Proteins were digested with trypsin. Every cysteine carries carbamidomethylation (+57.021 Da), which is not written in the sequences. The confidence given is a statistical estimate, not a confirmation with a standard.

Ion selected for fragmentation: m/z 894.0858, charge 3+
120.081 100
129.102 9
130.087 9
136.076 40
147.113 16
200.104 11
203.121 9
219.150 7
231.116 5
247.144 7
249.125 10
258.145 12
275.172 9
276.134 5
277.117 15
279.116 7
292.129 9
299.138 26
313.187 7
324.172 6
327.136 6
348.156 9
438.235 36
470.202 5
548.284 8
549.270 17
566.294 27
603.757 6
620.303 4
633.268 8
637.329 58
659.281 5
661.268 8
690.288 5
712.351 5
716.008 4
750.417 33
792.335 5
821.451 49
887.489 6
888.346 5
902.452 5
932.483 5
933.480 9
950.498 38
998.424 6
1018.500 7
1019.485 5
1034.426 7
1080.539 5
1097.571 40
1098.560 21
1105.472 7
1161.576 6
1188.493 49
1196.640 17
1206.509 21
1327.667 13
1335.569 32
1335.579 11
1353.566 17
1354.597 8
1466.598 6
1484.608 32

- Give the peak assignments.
    120.081 immonium F
  129.102 y1-H2O
  130.087 y1-NH3
  136.076 immonium Y
  147.113 y1
  200.104 int. QA
  203.121 int. MV-CO
  219.150 int. VF-CO
  231.116 int. MV
  247.144 int. VF
  249.125 int. TF
  258.145 y2-NH3
  275.172 y2
  277.117 int. FQ(deam)
  279.116 int. FM
  292.129 int. QY
  299.138 a2
  313.187 int. LAQ
  327.136 b2
  348.156 int. FQ(deam)A
  438.235 y3
  548.284 y4-H2O
  549.270 y4-NH3
  566.294 y4
  620.303 y5-NH3
  633.268 a6
  637.329 y5
  661.268 b6
  750.417 y6
  821.451 y7
  888.346 b9-H2O
  933.480 y8-NH3
  950.498 y8
  1034.426 b10
  1080.539 y9-NH3
  1097.571 y9
  1105.472 b11
  1188.493 b12-H2O
  1196.640 y10
  1206.509 b12
  1327.667 y11
  1335.569 b13-H2O
  1353.566 b13
  1466.598 b14-H2O
  1484.608 b14

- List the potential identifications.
  YYGGGYGSTQATFMVFQ(deam)ALAQYQK
Confidence: 0.99